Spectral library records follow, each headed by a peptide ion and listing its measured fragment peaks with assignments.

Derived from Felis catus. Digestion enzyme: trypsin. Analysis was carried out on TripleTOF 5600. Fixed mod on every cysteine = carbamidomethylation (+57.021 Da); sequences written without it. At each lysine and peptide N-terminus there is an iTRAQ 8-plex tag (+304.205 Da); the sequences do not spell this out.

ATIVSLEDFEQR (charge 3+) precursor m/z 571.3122
(136.07 48)
(145.10 21)
(159.09 25)
(173.12 26)
(175.12 88) <y1+>
(187.10 21)
(187.14 19)
(201.12 20)
(201.13 28)
(201.19 37)
(203.18 18)
(219.19 18)
(229.12 21)
(245.08 18)
(269.14 22)
(286.15 17) <y2-NH3+>
(286.16 18)
(288.21 21)
(303.17 20)
(303.18 26) <y2+>
(304.22 19)
(305.21 25)
(354.19 11)
(358.16 23) <int(LED)>
(365.16 11)
(368.20 10)
(374.23 18)
(376.24 100)
(387.25 11)
(398.18 12)
(405.26 13)
(418.27 16)
(419.25 12)
(419.30 11)
(420.23 28)
(433.28 39)
(434.25 12)
(445.19 12) <int(SLED)>
(446.17 10)
(447.28 16)
(449.29 14)
(451.31 27)
(459.27 34)
(459.29 50) <b2-H2O+>
(475.22 13)
(477.28 36)
(477.30 55) <b2+>
(487.29 19)
(507.32 11)
(517.34 12)
(519.35 9)
(521.29 22)
(533.35 12)
(538.33 13)
(546.27 15)
(546.35 18)
(548.34 9)
(553.29 11)
(562.38 22) <a3+>
(579.26 18)
(579.29 34) <y4+>
(579.31 16)
(584.34 9)
(589.38 16)
(590.36 22)
(590.38 35) <b3+>
(590.41 21)
(606.34 9)
(614.40 9)
(618.37 10)
(619.37 11)
(631.39 17)
(644.42 11)
(656.32 11)
(662.34 11)
(663.38 9)
(689.46 16) <b4+>
(691.40 11)
(694.29 12)
(694.33 34) <y5+>
(720.36 16)
(758.46 23) <b5-H2O+>
(759.49 12)
(760.45 20)
(801.43 9)
(803.45 11)
(805.35 12) <y6-H2O+>
(823.36 26) <y6+>
(824.34 14)
(824.39 14)
(826.44 11)
(853.48 11)
(862.45 11)
(878.45 14)
(936.45 11) <y7+>
(945.40 11)
(1023.43 15)
(1023.48 34) <y8+>
(1023.52 25)
(1122.53 11) <y9+>
Certainty: 99%

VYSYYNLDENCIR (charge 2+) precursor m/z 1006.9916
(136.07 8) <Imm-Y>
(139.09 7)
(141.09 8)
(143.10 9)
(143.11 9)
(145.10 11)
(147.11 11)
(149.12 7)
(158.09 8) <y1-NH3+>
(163.11 7)
(175.12 23) <y1+>
(201.18 19)
(203.18 8)
(204.09 6)
(219.19 13)
(223.20 9)
(268.16 6)
(288.21 16) <y2+>
(289.15 5)
(304.22 11)
(305.20 11)
(305.22 16) <whole tag>
(376.28 14) <a1+>
(404.28 100) <b1+>
(431.20 7)
(434.26 13)
(448.23 6) <y3+>
(451.32 12)
(475.32 11)
(539.35 13) <a2+>
(562.28 18) <y4+>
(567.35 33) <b2+>
(587.35 10)
(626.38 6) <a3+>
(636.36 9) <b3-H2O+>
(654.38 17) <b3+>
(691.31 60) <y5+>
(691.34 11)
(691.36 6)
(716.91 6)
(755.92 17)
(759.41 10)
(785.35 6)
(789.42 14)
(794.44 6)
(799.43 11) <b4-H2O+>
(799.47 7)
(806.32 7)
(806.35 16) <y6+>
(817.44 11) <b4+>
(849.49 8)
(870.48 5)
(871.93 8)
(877.40 9)
(889.47 6)
(892.49 6)
(919.40 7)
(920.42 6)
(925.44 6)
(952.53 7)
(960.51 6)
(980.49 12) <b5+>
(1016.46 9) <y8-NH3+>
(1033.46 12)
(1033.48 12) <y8+>
(1033.53 10)
(1034.50 10)
(1077.54 7) <b6-NH3+>
(1094.58 19)
(1196.53 21) <y9+>
(1196.60 6)
(1197.51 5)
(1197.58 8)
(1206.58 8)
(1207.64 9) <b7+>
(1208.62 6)
(1223.61 7)
(1255.62 5)
(1289.59 6)
(1305.66 7) <b8-NH3+>
(1322.59 6)
(1322.64 9) <b8+>
(1322.68 8)
(1323.71 6)
(1340.63 7)
(1347.67 6)
(1359.57 17)
(1359.60 8) <y10+>
(1359.65 14)
(1422.69 6)
(1429.63 10) <y11-NH3+>
(1432.74 7)
(1446.61 19) <y11+>
(1446.66 27)
(1447.57 11)
(1447.70 8)
(1472.70 10)
(1510.78 23)
(1510.91 8)
(1994.96 21)
Certainty: 99%

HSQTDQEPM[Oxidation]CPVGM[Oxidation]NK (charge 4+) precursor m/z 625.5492
(124.04 12)
(133.04 30) <Imm-C(cam)>
(139.09 18)
(141.09 14)
(143.10 11)
(147.11 12)
(149.12 12)
(153.10 26)
(165.07 12)
(169.13 48)
(181.10 24)
(201.18 28)
(203.18 19)
(205.19 17)
(219.19 23)
(221.19 14)
(245.10 70)
(258.10 12)
(262.12 24)
(305.21 23) <whole tag>
(313.14 7)
(314.12 22)
(323.22 8)
(329.17 8)
(338.14 8)
(341.13 8)
(345.14 8)
(355.17 8)
(357.15 13)
(373.15 9)
(377.13 21)
(405.12 22)
(405.14 9)
(414.27 26) <a1+>
(436.71 7)
(442.27 100) <b1+>
(451.30 9)
(451.32 23) <y1+>
(470.21 8)
(511.29 8) <b2-H2O+>
(529.30 21) <b2+>
(531.30 6)
(548.34 8) <y2-NH3+>
(551.24 6)
(565.34 8)
(565.36 41) <y2+>
(605.30 9) <b8-H2O++>
(605.78 8) <b8-NH3++>
(639.35 10)
(639.35 9) <b3-H2O+>
(648.40 8) <y3-CH4SO+>
(653.26 9)
(657.35 36) <b3+>
(657.37 6)
(704.41 5)
(705.39 13)
(705.42 80) <y4-CH4SO+>
(712.40 11) <y3+>
(714.38 5)
(740.39 9)
(740.40 8) <b4-H2O+>
(758.38 5)
(758.40 10)
(758.41 7) <b4+>
(769.38 7)
(769.40 22)
(769.42 21) <y4+>
(769.44 14)
(775.42 5)
(804.47 8)
(826.32 10)
(855.42 11)
(855.43 19) <b5-H2O+>
(873.43 59)
(873.43 55) <b5+>
(874.46 6)
(890.45 8)
(890.46 30)
(901.54 18) <y6-CH4SO+>
(901.57 5)
(923.38 4)
(965.51 5)
(965.54 10) <y6+>
(973.49 16)
(983.47 12)
(983.49 19) <b6-H2O+>
(1001.45 8)
(1001.47 17)
(1001.49 54) <b6+>
(1001.50 21)
(1102.52 9)
(1102.53 10)
(1102.55 14)
(1112.51 21)
(1112.52 12) <b7-H2O+>
(1130.50 23)
(1130.53 90)
(1130.54 45) <b7+>
(1131.56 7)
(1227.59 19) <b8+>
Certainty: 99%

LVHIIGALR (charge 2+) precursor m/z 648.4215
(110.07 56) <Imm-H>
(136.08 24)
(139.09 19)
(141.10 19)
(143.11 28)
(143.11 17)
(145.10 27)
(145.11 16)
(147.11 11)
(149.12 12)
(159.09 12)
(159.11 12)
(161.11 12)
(163.11 14)
(166.09 12)
(175.12 29) <y1+>
(185.13 12)
(201.18 31)
(201.20 11)
(203.18 22)
(205.19 35)
(209.13 11)
(211.14 11)
(219.20 42)
(221.19 12)
(223.20 25)
(229.12 12)
(237.14 19)
(272.18 12)
(288.20 11) <y2+>
(304.23 22)
(305.21 36) <whole tag>
(323.23 19)
(356.17 10)
(362.23 20)
(364.23 18)
(376.25 14)
(390.30 13) <a1+>
(404.29 17)
(416.27 11) <y4+>
(418.29 57) <b1+>
(419.25 11)
(436.24 10)
(445.28 10)
(451.31 52)
(451.32 34)
(451.34 12)
(463.31 20)
(475.31 11)
(486.23 10)
(490.29 11)
(491.29 55)
(508.34 18)
(512.32 11) <y5-NH3+>
(517.36 44) <b2+>
(529.34 28) <y5+>
(566.34 25)
(572.22 12)
(574.39 17)
(576.37 14)
(580.34 10)
(604.37 36)
(610.29 11)
(634.38 11)
(642.43 21) <y6+>
(654.42 15) <b3+>
(654.43 32)
(662.31 11)
(662.36 11)
(663.36 16)
(680.39 16)
(704.46 13)
(747.35 18)
(747.45 10)
(762.46 17) <y7-NH3+>
(764.45 19)
(767.52 16)
(779.47 31)
(779.51 52)
(781.42 13)
(832.43 12)
(878.51 11)
(878.54 15)
(878.56 38) <y8+>
(878.58 36)
(879.54 19)
(893.42 10)
(937.63 10)
(991.59 16)
(991.64 81)
(991.67 47)
(992.70 11)
(1077.64 11)
(1147.72 27)
(1147.77 16)
(1151.76 27)
(1295.86 100)
(1321.75 14)
(1350.72 19)
(1497.79 16)
Certainty: 99%